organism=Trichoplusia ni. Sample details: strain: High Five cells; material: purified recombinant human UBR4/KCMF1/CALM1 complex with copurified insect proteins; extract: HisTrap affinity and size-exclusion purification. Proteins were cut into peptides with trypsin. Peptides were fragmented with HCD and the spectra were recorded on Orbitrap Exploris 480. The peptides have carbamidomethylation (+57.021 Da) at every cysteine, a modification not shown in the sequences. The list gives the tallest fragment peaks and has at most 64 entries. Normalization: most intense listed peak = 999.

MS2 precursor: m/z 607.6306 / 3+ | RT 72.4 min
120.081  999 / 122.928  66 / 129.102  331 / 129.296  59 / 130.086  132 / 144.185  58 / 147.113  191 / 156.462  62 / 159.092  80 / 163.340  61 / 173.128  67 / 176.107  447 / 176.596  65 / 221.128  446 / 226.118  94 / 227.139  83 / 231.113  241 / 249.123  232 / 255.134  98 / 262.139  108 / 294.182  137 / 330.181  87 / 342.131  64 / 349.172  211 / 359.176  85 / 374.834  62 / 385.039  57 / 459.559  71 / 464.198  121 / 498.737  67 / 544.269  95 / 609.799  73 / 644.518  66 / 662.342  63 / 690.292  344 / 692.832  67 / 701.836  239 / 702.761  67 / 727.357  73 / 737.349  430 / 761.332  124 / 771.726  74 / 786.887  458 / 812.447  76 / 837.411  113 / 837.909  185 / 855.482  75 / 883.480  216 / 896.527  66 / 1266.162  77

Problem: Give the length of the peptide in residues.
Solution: Number of residues: 16.

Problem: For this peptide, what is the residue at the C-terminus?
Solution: Lysine (K).

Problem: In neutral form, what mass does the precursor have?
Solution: 1819.870 Da, calculated as (m/z − 1.00728) × 3.

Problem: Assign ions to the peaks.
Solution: 120.081 [immonium F], 786.887 [y14²⁺], 221.128 [a2], 737.349 [y13²⁺], 690.292 [y6], 129.102 [y1-H2O], 231.113 [b2-H2O], 701.836 [y12²⁺], 249.123 [b2], 349.172 [y3], 147.113 [y1], 837.909 [y15²⁺+i], 130.086 [y1-NH3], 761.332 [y7], 464.198 [y4], 837.411 [y15²⁺], 262.139 [y2], 544.269 [y10²⁺], 330.181 [b3-H2O], 159.092 [immonium W], 692.832 [y12-H2O²⁺], 342.131 [internal PED]

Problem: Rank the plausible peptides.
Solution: FTVAWERVAAPEDSDK
Reliability: very strong

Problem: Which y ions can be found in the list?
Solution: y1, y2, y3, y4, y6, y7, y10, y12, y13, y14 and y15.

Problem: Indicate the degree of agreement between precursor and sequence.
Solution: -2.3 ppm, based on a calculated m/z of 607.6320.

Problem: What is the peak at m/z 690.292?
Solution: The ion y6 gives the peak at m/z 690.292; it corresponds to the last 6 residues (PEDSDK), charge 1+.